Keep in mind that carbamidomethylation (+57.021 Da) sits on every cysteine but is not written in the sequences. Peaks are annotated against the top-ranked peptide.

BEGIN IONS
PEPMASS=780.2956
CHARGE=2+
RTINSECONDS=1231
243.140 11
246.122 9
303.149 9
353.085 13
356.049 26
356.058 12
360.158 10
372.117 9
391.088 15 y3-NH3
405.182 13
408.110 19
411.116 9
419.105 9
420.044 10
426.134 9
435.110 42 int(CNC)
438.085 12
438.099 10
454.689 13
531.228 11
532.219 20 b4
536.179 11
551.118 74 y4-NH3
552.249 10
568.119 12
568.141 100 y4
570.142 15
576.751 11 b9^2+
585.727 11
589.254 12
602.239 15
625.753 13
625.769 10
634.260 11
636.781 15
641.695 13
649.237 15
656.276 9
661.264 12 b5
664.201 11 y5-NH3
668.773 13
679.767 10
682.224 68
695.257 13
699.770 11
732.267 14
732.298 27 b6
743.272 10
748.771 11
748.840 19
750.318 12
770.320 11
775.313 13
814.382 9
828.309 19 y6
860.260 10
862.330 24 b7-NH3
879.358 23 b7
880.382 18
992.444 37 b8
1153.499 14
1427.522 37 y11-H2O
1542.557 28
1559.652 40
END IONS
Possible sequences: {"NKECEAFICNCD": "99%"}
Modified residues: only the fixed ones
Molecular formula: C61H94N18O24S3
Calculated mass: 1558.5850 Da
Precursor error: -5.4 ppm
Share of listed intensity explained: 39%
Bond coverage: 6 of 11
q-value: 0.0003
From protein: Phospholipase A2 (PLA2G1B, P04054)
Position in protein: 110-121
Neutral mass: 1558.577 Da
Specificity: one end was not made by the enzyme

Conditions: Digestion of the proteins employed trypsin.